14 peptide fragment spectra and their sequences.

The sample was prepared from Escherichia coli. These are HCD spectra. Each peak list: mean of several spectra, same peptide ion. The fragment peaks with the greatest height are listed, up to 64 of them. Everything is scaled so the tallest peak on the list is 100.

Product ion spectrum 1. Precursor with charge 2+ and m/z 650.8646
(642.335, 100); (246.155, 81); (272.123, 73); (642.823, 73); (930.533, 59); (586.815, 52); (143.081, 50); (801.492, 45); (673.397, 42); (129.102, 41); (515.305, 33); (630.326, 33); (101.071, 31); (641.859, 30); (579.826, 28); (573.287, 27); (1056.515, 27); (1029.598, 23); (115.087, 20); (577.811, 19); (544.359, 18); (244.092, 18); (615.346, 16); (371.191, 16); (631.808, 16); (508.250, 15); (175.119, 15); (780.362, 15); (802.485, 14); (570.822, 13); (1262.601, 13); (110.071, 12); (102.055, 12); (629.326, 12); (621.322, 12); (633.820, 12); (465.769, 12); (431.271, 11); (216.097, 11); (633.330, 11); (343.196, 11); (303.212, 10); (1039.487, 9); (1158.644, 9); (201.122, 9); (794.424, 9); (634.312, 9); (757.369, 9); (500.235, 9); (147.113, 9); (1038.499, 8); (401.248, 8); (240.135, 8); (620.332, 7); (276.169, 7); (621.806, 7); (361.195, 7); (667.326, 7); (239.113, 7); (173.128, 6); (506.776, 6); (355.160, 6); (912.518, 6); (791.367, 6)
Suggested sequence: AAEVEKELQRK
Assignment confidence: 0.99
PTMs: none
Chemical formula: C55H97N17O19
Calculated mass: 1299.7147 Da
Matched intensity: 50%
Bond coverage: 10 of 10
Assigned peaks: immonium Q = 101.071 | immonium E = 102.055 | a2 = 115.087 | y1-18 = 129.102 | b2 = 143.081 | y1 = 147.113 | b3 = 272.123 | y2 = 303.212 | a4 = 343.196 | b4 = 371.191 | y6^2 = 401.248 | y3 = 431.271 | y7^2 = 465.769 | b5 = 500.235 | y8^2 = 515.305 | y4 = 544.359 | y9-18^2 = 570.822 | b10^2 = 577.811 | y9^2 = 579.826 | y10^2 = 615.346 | prec-18^2 = 641.859 | y5 = 673.397 | b7 = 757.369 | y6 = 801.492 | y6 M+1 = 802.485 | y7-18 = 912.518 | y7 = 930.533 | y8 = 1029.598 | y9 = 1158.644

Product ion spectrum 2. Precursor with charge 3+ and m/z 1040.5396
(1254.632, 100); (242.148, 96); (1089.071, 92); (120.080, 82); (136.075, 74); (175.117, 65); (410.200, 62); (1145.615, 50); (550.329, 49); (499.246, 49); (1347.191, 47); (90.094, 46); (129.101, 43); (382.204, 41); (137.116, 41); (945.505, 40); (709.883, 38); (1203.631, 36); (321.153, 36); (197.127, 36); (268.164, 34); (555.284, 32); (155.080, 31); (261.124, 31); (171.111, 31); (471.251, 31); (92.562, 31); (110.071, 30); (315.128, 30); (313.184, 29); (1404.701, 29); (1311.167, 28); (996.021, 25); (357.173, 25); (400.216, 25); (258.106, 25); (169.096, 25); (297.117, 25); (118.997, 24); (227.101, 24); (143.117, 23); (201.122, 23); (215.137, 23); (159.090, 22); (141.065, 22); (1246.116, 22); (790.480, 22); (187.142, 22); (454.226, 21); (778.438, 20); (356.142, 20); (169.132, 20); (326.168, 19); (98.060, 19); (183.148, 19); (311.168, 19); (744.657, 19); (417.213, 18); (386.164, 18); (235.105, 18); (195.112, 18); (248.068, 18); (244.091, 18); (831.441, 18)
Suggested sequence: AGLADAICDLVSTGATLEANGLREVEVIYR
Assignment confidence: 0.90
PTMs: none
Chemical formula: C134H223N37O46S
Calculated mass: 3118.5969 Da
Matched intensity: 53%
Bond coverage: 12 of 29
Assigned peaks: immonium Y = 136.075 | internal-GL-28 = 143.117 | internal-GL = 171.111 | y1 = 175.117 | internal-TL-28 = 187.142 | internal-TL-18 = 197.127 | internal-TL = 215.137 | b3 = 242.148 | internal-ADA = 258.106 | internal-EAN-18 = 297.117 | b4 = 313.184 | internal-EAN = 315.128 | y2-17 = 321.153 | internal-GLAD = 357.173 | b5-18 = 410.200 | a6 = 471.251 | b6 = 499.246 | y4 = 550.329 | y12^2 = 709.883 | y6 = 778.438 | y17^2 = 945.505 | y18^2 = 996.021 | y20^2 = 1089.071 | y21^2 = 1145.615 | y23-17^2 = 1246.116 | y23^2 = 1254.632 | y24^2 = 1311.167

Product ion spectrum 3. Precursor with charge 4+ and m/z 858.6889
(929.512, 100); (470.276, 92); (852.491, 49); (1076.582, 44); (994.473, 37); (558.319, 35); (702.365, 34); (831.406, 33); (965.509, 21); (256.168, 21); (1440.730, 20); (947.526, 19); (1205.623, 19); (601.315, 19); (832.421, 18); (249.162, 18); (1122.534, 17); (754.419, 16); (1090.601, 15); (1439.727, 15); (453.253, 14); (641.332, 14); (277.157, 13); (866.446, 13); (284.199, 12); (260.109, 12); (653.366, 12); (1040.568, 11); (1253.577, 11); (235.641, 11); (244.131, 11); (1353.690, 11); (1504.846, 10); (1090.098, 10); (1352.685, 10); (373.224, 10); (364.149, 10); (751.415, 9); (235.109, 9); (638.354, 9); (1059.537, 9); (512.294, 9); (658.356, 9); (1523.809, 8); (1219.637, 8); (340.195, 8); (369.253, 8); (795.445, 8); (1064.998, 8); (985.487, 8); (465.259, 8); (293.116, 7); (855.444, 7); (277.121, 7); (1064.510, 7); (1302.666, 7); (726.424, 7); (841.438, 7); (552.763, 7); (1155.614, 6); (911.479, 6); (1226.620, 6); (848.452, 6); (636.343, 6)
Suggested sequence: AALLADKPVSQSDLNKIEWVMQYETMPPTR
Assignment confidence: 0.90
PTMs: none
Chemical formula: C152H243N39O47S2
Calculated mass: 3430.7265 Da
Matched intensity: 43%
Bond coverage: 13 of 29
Assigned peaks: y4^2 = 235.641 | internal-DK = 244.131 | b3 = 256.168 | internal-MQ = 260.109 | internal-YE = 293.116 | b4 = 369.253 | y3 = 373.224 | y4-17 = 453.253 | y4 = 470.276 | y9-18^2 = 552.763 | y5 = 601.315 | y6 = 702.365 | y7 = 831.406 | y7 M+1 = 832.421 | b18^2 = 947.526 | y8 = 994.473 | b19^2 = 1040.568 | y27^3 = 1059.537 | b20^2 = 1090.098 | b20^2 M+1 = 1090.601 | y9 = 1122.534 | b21^2 = 1155.614 | b22^2 = 1219.637 | y10 = 1253.577 | b15 = 1523.809

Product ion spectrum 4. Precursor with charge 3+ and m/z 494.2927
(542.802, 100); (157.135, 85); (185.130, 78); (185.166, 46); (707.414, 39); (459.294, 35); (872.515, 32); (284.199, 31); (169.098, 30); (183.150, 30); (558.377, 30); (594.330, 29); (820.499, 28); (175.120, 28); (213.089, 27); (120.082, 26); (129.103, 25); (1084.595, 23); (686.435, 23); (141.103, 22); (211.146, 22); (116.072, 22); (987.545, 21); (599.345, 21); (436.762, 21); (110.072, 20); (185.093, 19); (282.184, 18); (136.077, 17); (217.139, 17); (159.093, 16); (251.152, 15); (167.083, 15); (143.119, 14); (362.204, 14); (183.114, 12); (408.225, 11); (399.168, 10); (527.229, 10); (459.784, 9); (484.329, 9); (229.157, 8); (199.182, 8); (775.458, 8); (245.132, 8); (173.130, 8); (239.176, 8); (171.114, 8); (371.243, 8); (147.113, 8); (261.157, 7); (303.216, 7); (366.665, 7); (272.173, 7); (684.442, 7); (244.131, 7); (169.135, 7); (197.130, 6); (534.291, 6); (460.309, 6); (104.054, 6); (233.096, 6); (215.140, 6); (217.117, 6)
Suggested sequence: ALVLPDWQVGVKR
Assignment confidence: 0.99
PTMs: none
Chemical formula: C69H113N19O17
Calculated mass: 1479.8562 Da
Matched intensity: 51%
Bond coverage: 9 of 12
Assigned peaks: a2 = 157.135 | immonium W = 159.093 | y1 = 175.120 | internal-LP-28 = 183.150 | internal-PD-28 = 185.093 | b2 = 185.130 | internal-LP = 211.146 | internal-PD = 213.089 | b3 = 284.199 | y2 = 303.216 | internal-PDW = 399.168 | y7^2 = 436.762 | internal-PDWQ = 527.229 | y9-17^2 = 534.291 | y9^2 = 542.802 | y5 = 558.377 | y10^2 = 599.345 | y6 = 686.435 | y7 = 872.515 | y8 = 987.545 | y9 = 1084.595

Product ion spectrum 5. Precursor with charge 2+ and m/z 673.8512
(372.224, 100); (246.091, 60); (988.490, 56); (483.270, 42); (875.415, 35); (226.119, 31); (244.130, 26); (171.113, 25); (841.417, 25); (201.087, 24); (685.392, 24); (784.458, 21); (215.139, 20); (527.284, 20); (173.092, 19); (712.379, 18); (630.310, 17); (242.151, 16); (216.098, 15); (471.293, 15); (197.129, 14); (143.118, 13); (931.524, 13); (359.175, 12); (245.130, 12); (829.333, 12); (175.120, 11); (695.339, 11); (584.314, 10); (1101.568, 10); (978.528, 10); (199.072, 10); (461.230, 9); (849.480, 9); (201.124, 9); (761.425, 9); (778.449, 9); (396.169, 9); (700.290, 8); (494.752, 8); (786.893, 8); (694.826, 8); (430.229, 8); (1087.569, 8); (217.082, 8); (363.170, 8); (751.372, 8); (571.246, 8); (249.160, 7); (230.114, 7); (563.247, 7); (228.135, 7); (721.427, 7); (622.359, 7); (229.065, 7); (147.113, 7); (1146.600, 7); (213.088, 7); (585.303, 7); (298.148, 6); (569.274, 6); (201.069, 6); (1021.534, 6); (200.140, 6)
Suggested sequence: AETNFVDVVPQK
Assignment confidence: 0.99
PTMs: none
Chemical formula: C60H95N15O20
Calculated mass: 1345.6878 Da
Matched intensity: 24%
Bond coverage: 7 of 11
Assigned peaks: y1 = 147.113 | a2 = 173.092 | b2 = 201.087 | internal-TNF = 363.170 | y3 = 372.224 | y4 = 471.293 | b5 = 563.247 | y6 = 685.392 | y7 = 784.458 | y8 = 931.524

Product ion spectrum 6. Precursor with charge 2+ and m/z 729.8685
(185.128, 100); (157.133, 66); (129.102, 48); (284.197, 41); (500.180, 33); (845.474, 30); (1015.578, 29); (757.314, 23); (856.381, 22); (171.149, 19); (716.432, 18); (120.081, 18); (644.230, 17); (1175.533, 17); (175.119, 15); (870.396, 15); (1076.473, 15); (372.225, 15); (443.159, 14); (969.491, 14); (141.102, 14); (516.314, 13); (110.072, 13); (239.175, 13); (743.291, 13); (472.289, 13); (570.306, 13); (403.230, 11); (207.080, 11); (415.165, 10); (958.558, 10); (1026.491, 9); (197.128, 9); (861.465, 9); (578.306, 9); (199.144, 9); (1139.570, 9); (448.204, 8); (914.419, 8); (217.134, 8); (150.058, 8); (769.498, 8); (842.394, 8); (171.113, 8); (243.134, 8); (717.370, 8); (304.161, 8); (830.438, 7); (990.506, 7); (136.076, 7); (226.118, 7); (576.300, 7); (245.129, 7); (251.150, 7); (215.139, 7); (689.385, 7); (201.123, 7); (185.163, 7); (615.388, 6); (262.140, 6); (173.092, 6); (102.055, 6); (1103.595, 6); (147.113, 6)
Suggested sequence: ALVVDDEFHLIGM
Assignment confidence: 0.99
PTMs: none
Chemical formula: C66H103N15O20S
Calculated mass: 1457.7225 Da
Matched intensity: 35%
Bond coverage: 9 of 12
Assigned peaks: immonium E = 102.055 | immonium H = 110.072 | immonium F = 120.081 | y1 = 150.058 | a2 = 157.133 | b2 = 185.128 | y2 = 207.080 | b3 = 284.197 | y5 = 570.306 | y6 = 717.370 | b9 = 1026.491 | y9 = 1076.473 | b10 = 1139.570 | y10 = 1175.533

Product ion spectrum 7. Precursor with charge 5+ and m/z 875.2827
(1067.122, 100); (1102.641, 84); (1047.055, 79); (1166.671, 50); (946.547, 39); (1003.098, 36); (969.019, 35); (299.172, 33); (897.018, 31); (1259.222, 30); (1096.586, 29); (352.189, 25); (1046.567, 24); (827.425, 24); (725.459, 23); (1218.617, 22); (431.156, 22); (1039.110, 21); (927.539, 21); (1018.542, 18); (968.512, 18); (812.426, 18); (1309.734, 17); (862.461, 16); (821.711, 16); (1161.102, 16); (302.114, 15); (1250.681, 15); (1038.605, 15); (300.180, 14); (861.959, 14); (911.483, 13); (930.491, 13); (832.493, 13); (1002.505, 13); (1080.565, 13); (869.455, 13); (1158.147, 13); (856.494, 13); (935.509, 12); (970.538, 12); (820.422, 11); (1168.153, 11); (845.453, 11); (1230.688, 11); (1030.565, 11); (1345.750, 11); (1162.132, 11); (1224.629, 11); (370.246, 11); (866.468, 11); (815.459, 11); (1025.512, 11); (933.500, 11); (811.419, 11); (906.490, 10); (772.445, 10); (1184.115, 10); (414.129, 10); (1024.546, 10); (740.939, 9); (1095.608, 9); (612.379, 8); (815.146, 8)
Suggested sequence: AIN(deam)VSDQVPAKTTLLMATGQQAGALVEALLVLRNHNLIMTR
Assignment confidence: 0.85
PTMs: deamidation on N3
Chemical formula: C190H327N55O58S2
Calculated mass: 4371.3770 Da
Matched intensity: 40%
Bond coverage: 12 of 40
Assigned peaks: internal-PAKTTL = 612.379 | y38^5 = 815.459 | y14^2 = 832.493 | y7-18 = 866.468 | b17-17^2 = 869.455 | y15^2 = 897.018 | y16^2 = 946.547 | y17^2 = 1003.098 | y18^2 = 1038.605 | y18^2 M+1 = 1039.110 | y19^2 = 1067.122 | y20^2 = 1102.641 | y21-17^2 = 1158.147 | y21^2 = 1166.671 | y22^2 = 1230.688 | y10-17 = 1250.681 | y23^2 = 1259.222 | y24^2 = 1309.734

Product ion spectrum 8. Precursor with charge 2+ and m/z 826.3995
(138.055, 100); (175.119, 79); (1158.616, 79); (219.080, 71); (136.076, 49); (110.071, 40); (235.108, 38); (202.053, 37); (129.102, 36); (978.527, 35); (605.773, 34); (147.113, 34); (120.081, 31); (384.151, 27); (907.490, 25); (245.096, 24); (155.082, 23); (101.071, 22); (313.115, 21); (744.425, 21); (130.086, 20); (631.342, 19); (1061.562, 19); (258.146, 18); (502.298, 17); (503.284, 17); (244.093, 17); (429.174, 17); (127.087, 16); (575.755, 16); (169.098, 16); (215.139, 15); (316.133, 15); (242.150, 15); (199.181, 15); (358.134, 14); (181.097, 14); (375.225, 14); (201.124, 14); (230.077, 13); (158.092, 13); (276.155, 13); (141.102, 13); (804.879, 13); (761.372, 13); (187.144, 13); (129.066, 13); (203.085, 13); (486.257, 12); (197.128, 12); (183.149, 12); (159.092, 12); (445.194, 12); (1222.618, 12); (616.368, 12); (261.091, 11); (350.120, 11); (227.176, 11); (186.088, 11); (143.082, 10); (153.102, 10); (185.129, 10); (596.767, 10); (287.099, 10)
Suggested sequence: AM(ox)MESEIDLLQVEK
Assignment confidence: 0.95
Could also be: AMM(ox)ESEIDLLQVEK [0.05]
PTMs: oxidation on M2
Chemical formula: C69H118N16O26S2
Calculated mass: 1650.7845 Da
Matched intensity: 21%
Bond coverage: 7 of 13
Assigned peaks under the best match: immonium Q = 101.071 | y1-18 = 129.102 | y1-17 = 130.086 | y1 = 147.113 | b2-64 = 155.082 | b2 = 219.080 | y2-18 = 258.146 | y2 = 276.155 | b3 = 350.120 | y3 = 375.225 | y4-17 = 486.257 | y4 = 503.284 | y5 = 616.368

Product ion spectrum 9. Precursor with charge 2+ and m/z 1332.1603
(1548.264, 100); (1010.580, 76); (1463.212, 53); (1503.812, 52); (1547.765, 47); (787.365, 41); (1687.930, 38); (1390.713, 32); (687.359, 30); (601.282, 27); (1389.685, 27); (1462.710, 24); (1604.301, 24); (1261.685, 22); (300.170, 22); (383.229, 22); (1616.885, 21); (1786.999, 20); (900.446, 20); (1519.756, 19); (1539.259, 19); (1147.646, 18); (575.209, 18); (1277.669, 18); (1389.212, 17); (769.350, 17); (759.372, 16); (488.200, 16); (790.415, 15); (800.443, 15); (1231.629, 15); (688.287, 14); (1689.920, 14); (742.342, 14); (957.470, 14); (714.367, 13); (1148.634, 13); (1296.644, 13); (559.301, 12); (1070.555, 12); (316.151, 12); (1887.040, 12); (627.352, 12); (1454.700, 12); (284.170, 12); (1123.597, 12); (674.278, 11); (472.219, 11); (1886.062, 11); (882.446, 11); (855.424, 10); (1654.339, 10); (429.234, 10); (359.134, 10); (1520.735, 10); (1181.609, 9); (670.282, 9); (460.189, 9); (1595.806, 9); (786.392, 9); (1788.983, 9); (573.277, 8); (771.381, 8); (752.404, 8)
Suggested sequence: AETDMN(deam)DVVAILENHPLLGAGFAHK
Assignment confidence: 0.99
PTMs: deamidation on N6
Chemical formula: C117H183N31O38S
Calculated mass: 2662.3061 Da
Matched intensity: 33%
Bond coverage: 15 of 24
Assigned peaks: y2 = 284.170 | y5 = 559.301 | y7 = 687.359 | y14^2 = 752.404 | y8 = 800.443 | y10 = 1010.580 | y11 = 1147.646 | y11 M+1 = 1148.634 | y22^2 = 1181.609 | y12 = 1261.685 | y24^2 = 1296.644 | y13 = 1390.713 | y14 = 1503.812 | y15 = 1616.885 | y16 = 1687.930 | y17 = 1786.999 | y18 = 1886.062 | y18 M+1 = 1887.040

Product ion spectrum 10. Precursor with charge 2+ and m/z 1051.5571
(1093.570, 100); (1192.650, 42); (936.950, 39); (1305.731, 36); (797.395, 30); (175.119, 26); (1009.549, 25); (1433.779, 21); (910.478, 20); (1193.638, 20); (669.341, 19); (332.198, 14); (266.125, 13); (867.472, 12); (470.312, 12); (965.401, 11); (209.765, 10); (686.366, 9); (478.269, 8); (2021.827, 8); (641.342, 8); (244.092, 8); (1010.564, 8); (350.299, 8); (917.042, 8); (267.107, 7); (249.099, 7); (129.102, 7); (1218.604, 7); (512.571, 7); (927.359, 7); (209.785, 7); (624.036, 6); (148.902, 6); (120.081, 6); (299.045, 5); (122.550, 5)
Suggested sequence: AFLAEHQIVPESFYPVVR
Assignment confidence: 0.90
PTMs: none
Chemical formula: C100H148N24O26
Calculated mass: 2101.0997 Da
Matched intensity: 73%
Bond coverage: 8 of 17
Assigned peaks: immonium F = 120.081 | y1 = 175.119 | internal-EH-18 = 249.099 | internal-HQ = 266.125 | internal-EH = 267.107 | b3 = 332.198 | y4 = 470.312 | a6 = 641.342 | b6 = 669.341 | b7 = 797.395 | y7 = 867.472 | b8 = 910.478 | b9 = 1009.549 | b9 M+1 = 1010.564 | y9 = 1093.570 | y10 = 1192.650 | y10 M+1 = 1193.638 | b11-17 = 1218.604 | y11 = 1305.731 | y12 = 1433.779

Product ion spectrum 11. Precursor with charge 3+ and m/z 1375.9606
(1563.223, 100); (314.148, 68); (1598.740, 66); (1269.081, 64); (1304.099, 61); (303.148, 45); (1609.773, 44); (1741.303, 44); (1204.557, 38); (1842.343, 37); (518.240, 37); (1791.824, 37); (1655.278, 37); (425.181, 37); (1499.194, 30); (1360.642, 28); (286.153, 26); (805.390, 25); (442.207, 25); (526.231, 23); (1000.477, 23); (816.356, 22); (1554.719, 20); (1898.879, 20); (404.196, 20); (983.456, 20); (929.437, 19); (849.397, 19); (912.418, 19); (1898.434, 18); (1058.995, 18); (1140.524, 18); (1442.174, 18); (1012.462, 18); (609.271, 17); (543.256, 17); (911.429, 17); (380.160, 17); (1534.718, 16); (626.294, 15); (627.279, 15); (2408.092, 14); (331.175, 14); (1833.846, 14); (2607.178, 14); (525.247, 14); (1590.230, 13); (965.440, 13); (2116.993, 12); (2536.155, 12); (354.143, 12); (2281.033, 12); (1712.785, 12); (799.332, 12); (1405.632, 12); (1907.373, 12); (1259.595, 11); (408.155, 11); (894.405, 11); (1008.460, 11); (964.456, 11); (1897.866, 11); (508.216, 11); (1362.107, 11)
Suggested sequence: AGNAQTTGDLAGAN(deam)YIAGAGAYTYNEPGRTWYMSINTHF
Assignment confidence: 0.98
PTMs: deamidation on N14
Chemical formula: C182H261N49O60S
Calculated mass: 4124.8599 Da
Matched intensity: 57%
Bond coverage: 20 of 38
Assigned peaks: a4 = 286.153 | y2 = 303.148 | b4 = 314.148 | y3 = 404.196 | b5-17 = 425.181 | b5 = 442.207 | internal-TYNE = 508.216 | y4 = 518.240 | b6-18 = 525.247 | b6-17 = 526.231 | b6 = 543.256 | b7-18 = 626.294 | b7-17 = 627.279 | b9-17 = 799.332 | y13^2 = 805.390 | b9 = 816.356 | y7 = 849.397 | b10-18 = 911.429 | b10-17 = 912.418 | b10 = 929.437 | b11-17 = 983.456 | b11 = 1000.477 | y16^2 = 1008.460 | y8 = 1012.462 | y17^2 = 1058.995 | y18^2 = 1140.524 | y20^2 = 1204.557 | y23^2 = 1304.099 | y24^2 = 1360.642 | y25^2 = 1442.174 | y28-18^2 = 1554.719 | y29-18^2 = 1590.230 | y13 = 1609.773 | y34-18^2 = 1833.846 | y35-18^2 = 1897.866 | y20 = 2408.092 | y22 = 2536.155 | y23 = 2607.178

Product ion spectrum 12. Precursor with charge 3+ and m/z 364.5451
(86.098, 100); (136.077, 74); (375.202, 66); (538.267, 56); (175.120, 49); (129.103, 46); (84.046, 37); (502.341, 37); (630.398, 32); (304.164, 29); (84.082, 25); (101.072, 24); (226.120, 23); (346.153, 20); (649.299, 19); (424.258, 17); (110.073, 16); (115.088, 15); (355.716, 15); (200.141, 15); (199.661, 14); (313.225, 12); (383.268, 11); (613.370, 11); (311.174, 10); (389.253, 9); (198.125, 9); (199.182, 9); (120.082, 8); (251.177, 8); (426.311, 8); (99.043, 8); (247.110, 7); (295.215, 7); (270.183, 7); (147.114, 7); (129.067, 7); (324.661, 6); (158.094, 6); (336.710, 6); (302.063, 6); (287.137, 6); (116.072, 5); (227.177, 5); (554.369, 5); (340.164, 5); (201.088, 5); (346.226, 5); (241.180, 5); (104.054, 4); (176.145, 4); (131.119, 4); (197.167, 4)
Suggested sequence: AKLLQYAER
Assignment confidence: 0.99
PTMs: none
Chemical formula: C49H82N14O14
Calculated mass: 1090.6135 Da
Matched intensity: 59%
Bond coverage: 7 of 8
Assigned peaks: immonium E-18 = 84.046 | immonium K-17 = 84.082 | immonium L/I = 86.098 | immonium Q = 101.072 | immonium Y = 136.077 | y1-17 = 158.094 | y1 = 175.120 | internal-LL-28 = 199.182 | b2 = 200.141 | internal-AE = 201.088 | internal-LL = 227.177 | y2-17 = 287.137 | b3-18 = 295.215 | y2 = 304.164 | b3 = 313.225 | y5-18^2 = 324.661 | y3 = 375.202 | b4 = 426.311 | y4 = 538.267 | b5 = 554.369 | y5-17 = 649.299

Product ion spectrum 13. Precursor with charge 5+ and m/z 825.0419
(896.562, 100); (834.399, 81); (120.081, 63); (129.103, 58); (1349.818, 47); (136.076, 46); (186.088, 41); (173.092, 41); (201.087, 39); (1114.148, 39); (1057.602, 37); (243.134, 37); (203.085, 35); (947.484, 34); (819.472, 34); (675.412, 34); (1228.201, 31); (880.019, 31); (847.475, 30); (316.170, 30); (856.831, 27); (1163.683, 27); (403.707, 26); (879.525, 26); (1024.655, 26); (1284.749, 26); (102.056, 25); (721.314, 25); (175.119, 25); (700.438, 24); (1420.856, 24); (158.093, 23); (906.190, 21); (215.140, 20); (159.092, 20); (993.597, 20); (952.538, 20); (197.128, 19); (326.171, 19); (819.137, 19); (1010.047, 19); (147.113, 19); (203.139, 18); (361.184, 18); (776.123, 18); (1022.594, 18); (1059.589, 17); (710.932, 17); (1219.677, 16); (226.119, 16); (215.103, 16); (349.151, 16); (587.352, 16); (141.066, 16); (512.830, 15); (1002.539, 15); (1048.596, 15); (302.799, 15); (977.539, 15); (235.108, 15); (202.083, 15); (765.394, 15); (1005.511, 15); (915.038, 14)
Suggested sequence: AEYKDNLLGEAN(deam)SFLEVLEQVSHLAPLDKPVLIIGER
Assignment confidence: 0.99
PTMs: deamidation on N12
Chemical formula: C186H298N46O59
Calculated mass: 4120.1732 Da
Matched intensity: 67%
Bond coverage: 18 of 36
Assigned peaks: immonium E = 102.056 | immonium F = 120.081 | immonium Y = 136.076 | y1-17 = 158.093 | a2 = 173.092 | y1 = 175.119 | internal-PV = 197.128 | b2 = 201.087 | internal-LE-28 = 215.140 | internal-SF = 235.108 | internal-LE = 243.134 | internal-PLD = 326.171 | y3 = 361.184 | y9^2 = 512.830 | y5 = 587.352 | y12^2 = 675.412 | y6 = 700.438 | y13^2 = 710.932 | b6 = 721.314 | y21^3 = 776.123 | y22^3 = 819.137 | y22^3 M+1 = 819.472 | b7 = 834.399 | y23^3 = 856.831 | y16^2 = 879.525 | y16^2 M+1 = 880.019 | y8 = 896.562 | b8 = 947.484 | y9 = 1024.655 | y19-18^2 = 1048.596 | y19^2 = 1057.602 | y20^2 = 1114.148 | y21^2 = 1163.683 | y22^2 = 1228.201 | y23^2 = 1284.749 | y12 = 1349.818 | y13 = 1420.856

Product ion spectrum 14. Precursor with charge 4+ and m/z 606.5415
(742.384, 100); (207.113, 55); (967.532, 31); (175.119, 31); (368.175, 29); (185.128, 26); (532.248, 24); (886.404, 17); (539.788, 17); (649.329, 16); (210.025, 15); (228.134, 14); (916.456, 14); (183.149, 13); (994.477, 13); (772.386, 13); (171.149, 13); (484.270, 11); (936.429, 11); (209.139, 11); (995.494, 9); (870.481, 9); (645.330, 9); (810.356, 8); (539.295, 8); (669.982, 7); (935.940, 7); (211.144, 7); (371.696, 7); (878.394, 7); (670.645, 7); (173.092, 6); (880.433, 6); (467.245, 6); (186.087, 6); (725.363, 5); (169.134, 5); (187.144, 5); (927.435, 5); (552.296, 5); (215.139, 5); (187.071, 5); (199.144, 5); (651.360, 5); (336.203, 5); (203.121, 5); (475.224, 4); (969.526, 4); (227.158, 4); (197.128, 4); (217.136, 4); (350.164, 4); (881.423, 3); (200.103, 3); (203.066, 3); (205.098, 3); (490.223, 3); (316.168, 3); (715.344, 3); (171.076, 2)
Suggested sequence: ALMVHVGGDN(deam)MSDQPKPLGGGGER
Assignment confidence: 0.99
PTMs: deamidation on N10
Chemical formula: C100H163N31O35S2
Calculated mass: 2422.1369 Da
Matched intensity: 63%
Bond coverage: 13 of 23
Assigned peaks: y1 = 175.119 | internal-PL-28 = 183.149 | b2 = 185.128 | internal-GE = 187.071 | internal-SD = 203.066 | internal-PL = 211.144 | internal-LGG = 228.134 | b3 = 316.168 | internal-VHV = 336.203 | internal-MVH = 368.175 | y8^2 = 371.696 | internal-MVHV = 467.245 | y5 = 475.224 | y10^2 = 484.270 | y6 = 532.248 | y11-18^2 = 539.295 | y11-17^2 = 539.788 | b5 = 552.296 | y7 = 645.330 | y13^2 = 649.329 | b6 = 651.360 | y8-17 = 725.363 | y8 = 742.384 | y9 = 870.481 | b9 = 880.433 | b9 M+1 = 881.423 | y19-18^2 = 927.435 | y19^2 = 936.429 | y10 = 967.532 | b20-18^2 = 994.477